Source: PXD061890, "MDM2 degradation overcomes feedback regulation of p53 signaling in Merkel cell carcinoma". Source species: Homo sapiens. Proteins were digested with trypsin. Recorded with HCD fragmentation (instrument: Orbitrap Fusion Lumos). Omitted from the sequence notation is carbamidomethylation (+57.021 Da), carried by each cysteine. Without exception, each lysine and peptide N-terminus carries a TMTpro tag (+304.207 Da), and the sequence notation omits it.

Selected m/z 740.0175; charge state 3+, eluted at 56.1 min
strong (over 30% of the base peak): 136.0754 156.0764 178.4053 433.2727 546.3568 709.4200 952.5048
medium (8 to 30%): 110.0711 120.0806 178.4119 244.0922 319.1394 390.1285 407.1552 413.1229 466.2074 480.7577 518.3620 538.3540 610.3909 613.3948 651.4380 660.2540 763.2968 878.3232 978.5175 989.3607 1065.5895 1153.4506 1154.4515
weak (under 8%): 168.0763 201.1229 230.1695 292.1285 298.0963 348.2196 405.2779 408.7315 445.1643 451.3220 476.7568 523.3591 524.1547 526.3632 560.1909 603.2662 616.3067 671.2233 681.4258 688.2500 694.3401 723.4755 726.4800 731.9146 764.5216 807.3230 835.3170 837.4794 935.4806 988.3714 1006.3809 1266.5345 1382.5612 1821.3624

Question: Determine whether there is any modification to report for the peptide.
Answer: No.

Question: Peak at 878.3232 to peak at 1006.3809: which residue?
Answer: Subtraction gives 128.0577, which matches the residue mass of glutamine (Q) (128.0586).

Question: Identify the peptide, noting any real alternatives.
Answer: QIYQDLFQDCHFYH, probability 99%

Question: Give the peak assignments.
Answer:
* 546.3568 = b2
* 433.2727 = b1
* 952.5048 = b5
* 136.0754 = immonium Y
* 709.4200 = b3
* 156.0764 = y1
* 120.0806 = immonium F
* 110.0711 = immonium H
* 244.0922 = QD internal
* 1065.5895 = b6
* 407.1552 = YQD internal
* 1154.4515 = y8 isotope
* 1153.4506 = y8
* 518.3620 = a2
* 319.1394 = y2
* 989.3607 = y7-NH3
* 413.1229 = DCH internal
* 763.2968 = y5
* 878.3232 = y6
* 466.2074 = y3
* 292.1285 = YQ internal
* 603.2662 = y4
* 837.4794 = b4
* 445.1643 = CHF internal
* 560.1909 = DCHF internal
* 298.0963 = CH internal
* 1006.3809 = y7
* 935.4806 = b5-NH3
* 681.4258 = a3
* 988.3714 = y7-H2O
* 1266.5345 = y9
* 405.2779 = a1